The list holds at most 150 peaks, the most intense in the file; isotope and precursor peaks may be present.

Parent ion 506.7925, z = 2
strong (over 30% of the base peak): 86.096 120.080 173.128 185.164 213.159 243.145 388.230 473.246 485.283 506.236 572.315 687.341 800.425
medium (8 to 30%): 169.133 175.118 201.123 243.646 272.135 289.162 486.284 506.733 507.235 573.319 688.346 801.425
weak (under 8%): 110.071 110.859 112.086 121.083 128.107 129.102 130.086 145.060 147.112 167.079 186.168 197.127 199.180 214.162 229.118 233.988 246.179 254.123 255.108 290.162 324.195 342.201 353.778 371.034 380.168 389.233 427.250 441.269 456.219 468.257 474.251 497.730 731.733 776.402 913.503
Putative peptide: VLIDVPNSR - 99%
Formula: C44H77N13O14 | Theoretical neutral mass: 1011.5713 Da | Mass error: -0.8 ppm | Measured neutral mass: 1011.570 Da
Assignments: 175.118: y1, 473.246: y4, 572.315: y5, 687.341: y6, 800.425: y7, 913.503: y8, 213.159: b2, 441.269: b4, 456.219: y4-NH3, 185.164: a2, 169.133: internal-VP-CO, 197.127: internal-VP, 201.123: internal-ID-CO, 229.118: internal-ID, 342.201: internal-LID, 86.096: immonium L/I, 112.086: immonium R-NH3, 186.168: a2 iso1, 214.162: b2 iso1, 474.251: y4 iso1, 573.319: y5 iso1, 688.346: y6 iso1, 801.425: y7 iso1

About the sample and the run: The sample material stems from Arabidopsis thaliana. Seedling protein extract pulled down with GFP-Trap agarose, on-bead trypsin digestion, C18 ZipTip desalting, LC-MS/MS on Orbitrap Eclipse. Conditions of this sample: material: seedlings; time: 1 week old; genotype: wild type; treatment: GFP-Trap pull-down; extract: GFP-Trap immunoprecipitate, on-bead digest. Peptides were produced with trypsin as the protease. Fragmentation was carried out by HCD, with Orbitrap Eclipse as the instrument.